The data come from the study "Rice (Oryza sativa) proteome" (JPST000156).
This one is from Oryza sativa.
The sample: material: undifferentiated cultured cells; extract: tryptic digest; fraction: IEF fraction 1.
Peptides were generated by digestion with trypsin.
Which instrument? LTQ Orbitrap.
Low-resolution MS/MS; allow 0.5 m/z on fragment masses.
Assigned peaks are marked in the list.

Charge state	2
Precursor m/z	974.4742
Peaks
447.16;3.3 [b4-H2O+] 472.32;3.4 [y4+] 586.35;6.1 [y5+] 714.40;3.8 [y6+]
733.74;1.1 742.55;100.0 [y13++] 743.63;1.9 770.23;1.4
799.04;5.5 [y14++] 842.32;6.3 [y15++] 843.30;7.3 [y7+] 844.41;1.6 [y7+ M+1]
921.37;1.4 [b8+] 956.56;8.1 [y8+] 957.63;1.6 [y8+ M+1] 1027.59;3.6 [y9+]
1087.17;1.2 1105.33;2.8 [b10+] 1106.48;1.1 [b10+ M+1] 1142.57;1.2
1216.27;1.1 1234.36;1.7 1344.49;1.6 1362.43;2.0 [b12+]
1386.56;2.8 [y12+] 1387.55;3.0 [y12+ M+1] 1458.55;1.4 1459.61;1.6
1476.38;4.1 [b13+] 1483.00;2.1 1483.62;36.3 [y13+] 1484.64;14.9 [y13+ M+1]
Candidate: YTSLPPFDAIEQNPEAR, probability 99%
Modified residues: none
Formula: C87H130N22O29
Precursor error: -1.8 ppm
Bonds covered: 10 of 16
Taxon: Oryza sativa
Order not shown by the fragments: Y1-T2, P6-D8, P14-R17